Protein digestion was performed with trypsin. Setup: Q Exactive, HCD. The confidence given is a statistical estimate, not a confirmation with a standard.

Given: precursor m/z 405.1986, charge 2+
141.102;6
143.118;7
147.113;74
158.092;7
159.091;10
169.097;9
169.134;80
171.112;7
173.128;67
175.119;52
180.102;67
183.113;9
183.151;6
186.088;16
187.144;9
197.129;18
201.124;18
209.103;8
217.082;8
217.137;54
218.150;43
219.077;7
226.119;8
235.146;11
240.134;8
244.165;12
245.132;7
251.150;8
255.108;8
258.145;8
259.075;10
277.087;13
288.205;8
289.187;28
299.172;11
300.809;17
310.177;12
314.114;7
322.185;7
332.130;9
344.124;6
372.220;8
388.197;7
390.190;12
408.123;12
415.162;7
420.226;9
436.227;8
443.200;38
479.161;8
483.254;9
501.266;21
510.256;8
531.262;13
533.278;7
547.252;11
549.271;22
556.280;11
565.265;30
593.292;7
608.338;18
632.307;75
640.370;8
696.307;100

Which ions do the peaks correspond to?
ion	m/z
y1	147.113
y2	218.150
y3	289.187
y4	436.227
y5	565.265
y6	696.307
b2	245.132
y2-NH3	201.124
y5-CH4SO	501.266
y5-H2O	547.252
y6-CH4SO	632.307
a2	217.137
int(MEM[Oxidation]A)	479.161

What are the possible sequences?
* IMEM[Oxidation]AAK (prob. 90%)
* IM[Oxidation]EMAAK (prob. 5%)

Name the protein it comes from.
4-trimethylaminobutyraldehyde dehydrogenase (Aldh9a1, Q9JLJ3), residues 240 to 246.

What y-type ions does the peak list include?
y1, y2, y3, y4, y5 and y6.